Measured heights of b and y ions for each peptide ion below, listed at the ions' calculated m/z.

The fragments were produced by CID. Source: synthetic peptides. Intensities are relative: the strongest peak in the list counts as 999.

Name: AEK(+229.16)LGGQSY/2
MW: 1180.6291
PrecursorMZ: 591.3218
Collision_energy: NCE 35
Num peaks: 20
182.081 60 y(1)
201.087 30 b(2)
269.113 230 y(2)
364.729 120 b(5) 2+
393.240 100 b(6) 2+
397.172 50 y(3)
454.193 40 y(4)
457.269 420 b(7) 2+
491.282 539 y(7) 2+
500.785 999 b(8) 2+
511.215 140 y(5)
555.803 70 y(8) 2+
558.345 539 b(3)
624.299 250 y(6)
671.429 549 b(4)
728.450 300 b(5)
785.472 210 b(6)
913.530 360 b(7)
981.557 60 y(7)
1000.562 30 b(8)

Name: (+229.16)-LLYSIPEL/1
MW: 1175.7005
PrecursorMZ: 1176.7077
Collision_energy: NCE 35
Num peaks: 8
343.254 30 b(1)
456.338 90 b(2)
619.402 230 b(3)
706.434 559 b(4)
819.518 999 b(5)
834.461 20 y(7)
916.570 50 b(6)
1045.613 609 b(7)

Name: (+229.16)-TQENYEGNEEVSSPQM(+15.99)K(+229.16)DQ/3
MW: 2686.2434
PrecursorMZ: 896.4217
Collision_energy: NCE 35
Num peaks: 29
262.103 10 y(2)
447.731 10 y(5) 2+
459.276 50 b(2)
496.258 689 y(6) 2+
539.774 699 y(7) 2+
588.319 50 b(3)
619.361 150 y(3)
632.824 160 y(9) 2+
697.345 100 y(10) 2+
702.362 160 b(4)
766.397 120 y(4)
818.888 60 y(12) 2+
847.399 300 y(13) 2+
865.425 430 b(5)
911.920 30 y(14) 2+
991.508 999 y(6)
993.452 190 y(15) 2+
994.468 440 b(6)
1051.489 110 b(7)
1078.540 539 y(7)
1165.532 679 b(8)
1213.581 180 b(17) 2+
1264.641 70 y(9)
1271.094 120 b(18) 2+
1294.575 130 b(9)
1423.617 160 b(10)
1522.686 260 b(11)
1609.718 140 b(12)
1696.750 120 b(13)